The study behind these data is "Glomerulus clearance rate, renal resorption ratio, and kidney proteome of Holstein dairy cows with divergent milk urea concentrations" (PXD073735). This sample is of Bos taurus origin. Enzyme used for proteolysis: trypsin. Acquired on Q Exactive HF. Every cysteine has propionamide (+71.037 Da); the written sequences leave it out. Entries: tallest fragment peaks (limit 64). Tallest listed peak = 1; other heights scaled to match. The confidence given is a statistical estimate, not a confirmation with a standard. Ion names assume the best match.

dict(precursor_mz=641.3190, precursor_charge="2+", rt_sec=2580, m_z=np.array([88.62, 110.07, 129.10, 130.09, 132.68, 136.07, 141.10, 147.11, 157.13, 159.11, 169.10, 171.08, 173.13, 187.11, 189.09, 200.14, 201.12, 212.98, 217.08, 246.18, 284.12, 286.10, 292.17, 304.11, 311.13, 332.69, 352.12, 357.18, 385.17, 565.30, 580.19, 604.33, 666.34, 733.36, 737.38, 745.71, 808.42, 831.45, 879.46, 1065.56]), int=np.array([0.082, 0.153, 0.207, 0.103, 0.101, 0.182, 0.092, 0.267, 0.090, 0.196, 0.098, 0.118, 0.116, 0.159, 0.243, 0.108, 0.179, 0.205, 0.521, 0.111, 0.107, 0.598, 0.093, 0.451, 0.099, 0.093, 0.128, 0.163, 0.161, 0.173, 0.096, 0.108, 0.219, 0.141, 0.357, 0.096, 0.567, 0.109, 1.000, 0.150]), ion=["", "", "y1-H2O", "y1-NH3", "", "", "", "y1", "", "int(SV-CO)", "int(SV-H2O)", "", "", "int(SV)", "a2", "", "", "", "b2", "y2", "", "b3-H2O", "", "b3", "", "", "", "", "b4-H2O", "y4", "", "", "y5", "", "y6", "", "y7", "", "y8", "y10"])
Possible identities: {"TDSVAAATEW(kyn)VK": "85%"}
PTMs: oxidation to kynurenine on W10 | Monoisotopic mass: 1280.6248 Da | Share of listed intensity explained: 68% | Cleavages seen: 9 of 11 | From protein: Retinol dehydrogenase 16 (all-trans) (RDH16, A0A3Q1N166) | Organism: Bos taurus